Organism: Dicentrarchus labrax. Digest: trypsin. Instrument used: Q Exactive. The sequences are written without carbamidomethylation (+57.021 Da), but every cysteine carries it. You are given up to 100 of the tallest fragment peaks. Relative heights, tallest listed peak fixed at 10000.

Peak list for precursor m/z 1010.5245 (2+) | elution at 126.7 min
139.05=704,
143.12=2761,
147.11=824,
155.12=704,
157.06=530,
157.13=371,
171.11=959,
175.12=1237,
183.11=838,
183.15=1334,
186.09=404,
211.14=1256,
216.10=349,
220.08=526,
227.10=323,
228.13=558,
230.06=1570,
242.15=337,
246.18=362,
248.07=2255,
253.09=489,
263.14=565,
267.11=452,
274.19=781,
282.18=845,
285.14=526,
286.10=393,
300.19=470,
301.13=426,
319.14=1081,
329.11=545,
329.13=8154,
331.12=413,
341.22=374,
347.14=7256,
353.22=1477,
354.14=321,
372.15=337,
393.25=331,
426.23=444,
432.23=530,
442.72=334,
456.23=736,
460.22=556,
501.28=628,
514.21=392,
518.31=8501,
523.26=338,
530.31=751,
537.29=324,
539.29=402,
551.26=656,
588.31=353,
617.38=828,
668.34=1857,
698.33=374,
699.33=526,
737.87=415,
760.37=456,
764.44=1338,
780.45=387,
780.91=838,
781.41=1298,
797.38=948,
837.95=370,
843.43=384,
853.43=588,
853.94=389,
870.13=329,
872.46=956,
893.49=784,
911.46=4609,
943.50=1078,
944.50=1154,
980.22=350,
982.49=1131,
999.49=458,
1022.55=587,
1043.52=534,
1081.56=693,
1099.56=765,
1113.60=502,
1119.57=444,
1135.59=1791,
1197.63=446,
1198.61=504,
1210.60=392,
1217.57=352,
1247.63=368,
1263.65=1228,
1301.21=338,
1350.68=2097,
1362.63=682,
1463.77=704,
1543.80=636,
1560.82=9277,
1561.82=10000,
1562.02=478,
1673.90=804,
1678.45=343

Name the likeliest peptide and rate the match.
CSVLPLSQNQEFVPFVR - 99%

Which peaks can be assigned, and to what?
y1 at 175.12, y2 at 274.19, y4 at 518.31, y5 at 617.38, y6 at 764.44, y7 at 893.49, y9 at 1135.59, y10 at 1263.65, y11 at 1350.68, y12 at 1463.77, y13 at 1560.82, y13(2+) at 780.91, y14 at 1673.90, b2 at 248.07, b3 at 347.14, b4 at 460.22, b9 at 999.49, y4-NH3 at 501.28, y13-NH3 at 1543.80, b2-H2O at 230.06, b3-H2O at 329.13, a2 at 220.08, a3 at 319.14, a4 at 432.23, int LP-CO at 183.15, int LP at 211.14, int SQ at 216.10, int SVL-H2O at 282.18, int SVL at 300.19, int NQE-H2O at 354.14, int NQE at 372.15, int PLSQ at 426.23, int PLSQNQ at 668.34, y13(2+) iso1 at 781.41, y13 iso1 at 1561.82

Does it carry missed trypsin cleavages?
Missed sites: 0.

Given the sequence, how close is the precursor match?
Expected m/z 1010.5197; deviation +4.8 ppm.